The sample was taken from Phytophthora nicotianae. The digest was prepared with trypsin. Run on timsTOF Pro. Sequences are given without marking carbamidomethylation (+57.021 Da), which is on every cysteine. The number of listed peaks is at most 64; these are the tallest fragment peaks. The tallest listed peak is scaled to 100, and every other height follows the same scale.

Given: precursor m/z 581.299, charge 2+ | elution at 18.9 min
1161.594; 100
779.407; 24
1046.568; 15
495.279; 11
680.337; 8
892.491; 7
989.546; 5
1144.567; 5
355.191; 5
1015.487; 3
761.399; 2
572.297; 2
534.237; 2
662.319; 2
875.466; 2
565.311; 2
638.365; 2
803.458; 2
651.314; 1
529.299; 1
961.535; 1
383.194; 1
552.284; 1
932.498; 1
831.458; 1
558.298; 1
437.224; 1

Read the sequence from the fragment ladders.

A precursor at m/z 581.299 with charge 2+ means a neutral mass of 1160.583 Da.

y ladder, read from the C-terminal end, beginning with water plus a proton (19.018):
y(n) 565.311: +546.293 = an unassigned stretch
y(n) 680.337: +115.026 = D
y(n) 779.407: +99.070 = V
y(n) 892.491: +113.084 = L/I
y(n) 989.546: +97.055 = P
y(n) 1046.568: +57.022 = G
Remainder from the last y ion to MH+: 115.02 = tentatively D

In the b series, reading runs from the N-terminus and begins at a proton (1.007):
b(n) 383.194: +382.187 = an unassigned stretch
b(n) 1015.487: +632.293 = an unassigned stretch
Mass difference, last b ion to MH+ minus H2O: 128.09 = K

b 1015.487 plus y 565.311 differs from the neutral mass plus two protons by 418.20 = an unassigned stretch

These singly charged ions give only part of the sequence: [gap 115.02]GPLVD[gap 418.20]K. Read L as L or I.

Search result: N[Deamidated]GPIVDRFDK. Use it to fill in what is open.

N[Deamidated] accounts for the 115.02 gap (calc. 115.027).
RFD accounts for the 418.20 gap (calc. 418.196).
The whole peptide comes to 1160.583 Da, against 1160.583 measured.

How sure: 99%
Fragment ions: b4 (383.19), y8 2+ (495.28), y4 (565.31), precursor-H2O 2+ (572.30), y5 (680.34), y6-H2O (761.40), y6 (779.41), y7-NH3 (875.47), y7 (892.49), y8 (989.55), b9 (1015.49), y9 (1046.57), precursor (1161.59)